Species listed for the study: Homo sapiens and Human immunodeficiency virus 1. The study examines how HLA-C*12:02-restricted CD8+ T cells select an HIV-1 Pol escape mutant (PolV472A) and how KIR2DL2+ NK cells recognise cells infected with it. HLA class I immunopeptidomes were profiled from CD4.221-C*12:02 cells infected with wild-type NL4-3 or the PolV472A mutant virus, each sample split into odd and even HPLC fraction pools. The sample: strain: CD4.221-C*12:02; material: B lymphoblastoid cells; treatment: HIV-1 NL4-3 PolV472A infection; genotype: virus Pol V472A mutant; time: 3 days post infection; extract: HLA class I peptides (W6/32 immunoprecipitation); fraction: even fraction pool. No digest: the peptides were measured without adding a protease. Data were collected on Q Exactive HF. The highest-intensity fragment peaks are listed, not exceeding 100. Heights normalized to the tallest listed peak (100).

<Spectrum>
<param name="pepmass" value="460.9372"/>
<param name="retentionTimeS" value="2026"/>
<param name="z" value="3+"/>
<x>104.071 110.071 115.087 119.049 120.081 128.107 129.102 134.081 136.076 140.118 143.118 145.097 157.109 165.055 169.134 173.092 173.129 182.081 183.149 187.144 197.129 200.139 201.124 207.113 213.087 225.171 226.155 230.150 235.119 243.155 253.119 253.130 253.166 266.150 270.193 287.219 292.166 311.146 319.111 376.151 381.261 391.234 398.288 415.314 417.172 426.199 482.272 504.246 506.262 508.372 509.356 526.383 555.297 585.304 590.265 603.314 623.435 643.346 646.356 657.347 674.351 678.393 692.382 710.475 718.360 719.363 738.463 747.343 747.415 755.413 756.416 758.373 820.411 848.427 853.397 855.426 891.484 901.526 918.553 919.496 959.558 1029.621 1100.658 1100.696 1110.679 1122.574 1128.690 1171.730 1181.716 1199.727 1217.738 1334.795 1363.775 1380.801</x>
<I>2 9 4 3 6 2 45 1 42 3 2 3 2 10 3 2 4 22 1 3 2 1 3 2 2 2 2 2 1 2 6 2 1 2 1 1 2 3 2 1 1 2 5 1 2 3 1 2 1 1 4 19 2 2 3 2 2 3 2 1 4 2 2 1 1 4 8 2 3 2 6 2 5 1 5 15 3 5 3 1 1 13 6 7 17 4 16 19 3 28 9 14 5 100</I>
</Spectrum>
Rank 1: RIKKPDYKVAY (prob. 99%)
Elemental formula: C65H105N17O16
Mass error: -2.0 ppm
Intensity explained: 60%
Bonds covered: 9 of 10
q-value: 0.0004
From protein: Large ribosomal subunit protein uL23m (MRPL23, Q16540)
Location: 86-96
Species: Homo sapiens
Observed mass: 1379.790 Da
Order not shown by the fragments: R1-I2
What each peak is: 1380.801 (p), 136.076 (Imm-Y), 1199.727 (b10), 182.081 (y1), 1171.730 (a10), 526.383 (b4), 1110.679 (b9-H2O), 1128.690 (b9), 855.426 (y7), 1029.621 (b8), 738.463 (b6), 1100.696 (a9), 253.119 (y2), 398.288 (b3), 901.526 (b7), 674.351 (PDYKVA internal), 509.356 (b4-NH3), 1181.716 (b10-H2O), 643.346 (y5), 603.314 (PDYKV internal), 623.435 (b5), 504.246 (KPDY internal), 758.373 (y6), 391.234 (YKV internal), 508.372 (b4-H2O), 376.151 (PDY internal), 381.261 (b3-NH3), 270.193 (b2), 506.262 (DYKV internal), 253.166 (b2-NH3)